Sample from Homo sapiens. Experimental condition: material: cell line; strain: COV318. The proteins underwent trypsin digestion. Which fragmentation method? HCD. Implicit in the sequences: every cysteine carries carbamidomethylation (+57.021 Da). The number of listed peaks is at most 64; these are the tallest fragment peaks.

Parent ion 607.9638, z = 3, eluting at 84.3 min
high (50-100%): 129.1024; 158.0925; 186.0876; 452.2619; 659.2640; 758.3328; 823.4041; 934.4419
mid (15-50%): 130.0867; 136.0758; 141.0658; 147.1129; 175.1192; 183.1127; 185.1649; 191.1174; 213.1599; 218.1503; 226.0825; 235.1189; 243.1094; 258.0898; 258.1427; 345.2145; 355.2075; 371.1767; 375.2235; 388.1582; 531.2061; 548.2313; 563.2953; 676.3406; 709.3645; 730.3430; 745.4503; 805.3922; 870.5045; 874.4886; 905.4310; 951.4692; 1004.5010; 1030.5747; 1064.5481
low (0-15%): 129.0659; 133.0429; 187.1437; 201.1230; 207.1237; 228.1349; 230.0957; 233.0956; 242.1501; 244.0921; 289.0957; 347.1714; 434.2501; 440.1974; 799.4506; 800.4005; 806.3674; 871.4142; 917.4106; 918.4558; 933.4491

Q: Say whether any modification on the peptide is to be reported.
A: No, there is none to report.

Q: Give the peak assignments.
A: 147.1129 = y1 | 218.1503 = y2 | 355.2075 = y3 | 452.2619 = y4 | 709.3645 = y6 | 823.4041 = y7 | 951.4692 = y8 | 1064.5481 = y9 | 258.0898 = b2 | 371.1767 = b3 | 531.2061 = b4 | 659.2640 = b5 | 758.3328 = b6 | 871.4142 = b7 | 129.1024 = y1-H2O | 130.0867 = y1-NH3 | 201.1230 = y2-NH3 | 434.2501 = y4-H2O | 563.2953 = y5-NH3 | 805.3922 = y7-H2O | 933.4491 = y8-H2O | 934.4419 = y8-NH3 | 230.0957 = a2 | 730.3430 = a6 | 185.1649 = internal-VI-CO | 207.1237 = internal-PH-CO | 213.1599 = internal-VI | 226.0825 = internal-NE-H2O | 228.1349 = internal-QV | 235.1189 = internal-PH | 242.1501 = internal-IQ | 243.1094 = internal-QN | 244.0921 = internal-NE | 289.0957 = internal-CQ | 133.0429 = immonium C(cam)

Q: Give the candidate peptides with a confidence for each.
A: PCICQVIQNEQPHAK, 99%

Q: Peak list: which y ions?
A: y1, y2, y3, y4, y6, y7, y8 and y9.